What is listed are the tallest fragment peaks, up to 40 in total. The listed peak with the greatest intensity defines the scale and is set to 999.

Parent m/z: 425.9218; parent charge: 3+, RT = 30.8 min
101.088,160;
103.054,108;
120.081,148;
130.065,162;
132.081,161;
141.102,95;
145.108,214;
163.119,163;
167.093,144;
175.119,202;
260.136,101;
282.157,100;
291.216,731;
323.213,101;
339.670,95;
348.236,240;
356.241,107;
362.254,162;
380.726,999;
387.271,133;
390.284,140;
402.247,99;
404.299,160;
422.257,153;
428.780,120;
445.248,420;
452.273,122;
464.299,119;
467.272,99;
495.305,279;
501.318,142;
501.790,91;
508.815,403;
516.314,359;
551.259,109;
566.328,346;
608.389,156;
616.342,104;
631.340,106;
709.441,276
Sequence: [+144.1021]-DLK[+144.1021]DEIVR
Reliability: 0.99
Mods: an iTRAQ 4-plex tag on the N-terminus and an iTRAQ 4-plex tag on K3; Calculated mass: 1274.7438 Da; Mass error: -0.2 ppm; Bonds covered: 7 of 7; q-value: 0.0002; Observed mass: 1274.744 Da
Peak annotations: 175.119 [y1] | 387.271 [y3] | 516.314 [y4] | 631.340 [y5] | 452.273 [y6²⁺] | 508.815 [y7²⁺] | 260.136 [b1] | 323.213 [b3²⁺] | 380.726 [b4²⁺] | 445.248 [b5²⁺] | 501.790 [b6²⁺] | 501.318 [int LK[+144.1021]D] | 145.108 [whole tag]

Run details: This one is from Homo sapiens. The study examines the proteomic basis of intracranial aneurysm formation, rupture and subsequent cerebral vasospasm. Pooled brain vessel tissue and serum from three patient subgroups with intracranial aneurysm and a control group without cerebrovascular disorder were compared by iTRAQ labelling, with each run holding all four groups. Recorded for this sample: material: brain vessel tissue; groups in itraq mix: control and three intracranial aneurysm subgroups (pooled). Proteins were cut into peptides with trypsin. Spectra from LTQ Orbitrap, fragmentation method HCD.